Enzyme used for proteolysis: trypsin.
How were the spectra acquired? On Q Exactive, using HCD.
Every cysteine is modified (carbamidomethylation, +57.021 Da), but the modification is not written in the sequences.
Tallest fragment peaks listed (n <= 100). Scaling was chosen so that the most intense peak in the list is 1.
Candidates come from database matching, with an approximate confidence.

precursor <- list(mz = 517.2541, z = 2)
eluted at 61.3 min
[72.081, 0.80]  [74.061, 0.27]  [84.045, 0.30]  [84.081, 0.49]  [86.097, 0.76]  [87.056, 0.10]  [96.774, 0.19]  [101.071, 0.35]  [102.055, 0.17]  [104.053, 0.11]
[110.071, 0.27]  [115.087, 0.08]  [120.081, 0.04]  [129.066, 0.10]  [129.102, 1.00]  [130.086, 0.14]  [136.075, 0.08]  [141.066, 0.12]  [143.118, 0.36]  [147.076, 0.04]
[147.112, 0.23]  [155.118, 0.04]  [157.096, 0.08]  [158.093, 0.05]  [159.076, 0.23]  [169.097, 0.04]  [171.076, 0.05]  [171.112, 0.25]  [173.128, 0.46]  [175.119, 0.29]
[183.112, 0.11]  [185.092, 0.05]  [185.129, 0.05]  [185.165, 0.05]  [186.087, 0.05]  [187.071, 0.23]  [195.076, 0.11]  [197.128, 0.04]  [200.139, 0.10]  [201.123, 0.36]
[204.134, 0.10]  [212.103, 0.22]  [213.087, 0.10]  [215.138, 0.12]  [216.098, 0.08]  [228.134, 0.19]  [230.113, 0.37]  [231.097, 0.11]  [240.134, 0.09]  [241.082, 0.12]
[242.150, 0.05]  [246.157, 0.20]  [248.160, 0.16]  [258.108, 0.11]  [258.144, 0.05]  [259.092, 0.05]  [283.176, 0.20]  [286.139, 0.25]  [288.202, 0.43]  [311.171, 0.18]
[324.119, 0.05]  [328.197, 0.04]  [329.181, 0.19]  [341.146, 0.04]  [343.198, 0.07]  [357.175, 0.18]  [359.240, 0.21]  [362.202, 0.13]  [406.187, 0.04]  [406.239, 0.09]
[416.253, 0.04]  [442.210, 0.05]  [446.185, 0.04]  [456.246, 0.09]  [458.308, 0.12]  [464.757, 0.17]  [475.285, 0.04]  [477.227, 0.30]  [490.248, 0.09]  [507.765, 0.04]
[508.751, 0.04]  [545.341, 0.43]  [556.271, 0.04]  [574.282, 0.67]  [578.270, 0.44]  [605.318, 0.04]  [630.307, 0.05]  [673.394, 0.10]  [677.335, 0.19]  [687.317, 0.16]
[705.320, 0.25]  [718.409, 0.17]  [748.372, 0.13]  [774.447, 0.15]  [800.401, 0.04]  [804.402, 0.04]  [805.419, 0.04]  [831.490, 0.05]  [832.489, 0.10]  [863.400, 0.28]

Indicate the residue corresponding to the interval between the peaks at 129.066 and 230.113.
Taking the difference yields 101.047, in agreement with threonine (T), residue mass 101.048.

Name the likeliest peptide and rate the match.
{"GATVMPN(+0.98)GTGK": "99%"}

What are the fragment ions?
147.112 y1, 204.134 y2, 362.202 y4, 477.227 y5, 574.282 y6, 705.320 y7, 129.066 b2, 230.113 b3, 329.181 b4, 129.102 y1-18, 130.086 y1-17, 556.271 y6-18, 687.317 y7-18, 212.103 b3-18, 311.171 b4-18, 442.210 b5-18, 101.071 a2, 216.098 GTG internal, 72.081 immonium V, 74.061 immonium T, 84.081 immonium K-17, 104.053 immonium M

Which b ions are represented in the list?
b2, b3 and b4.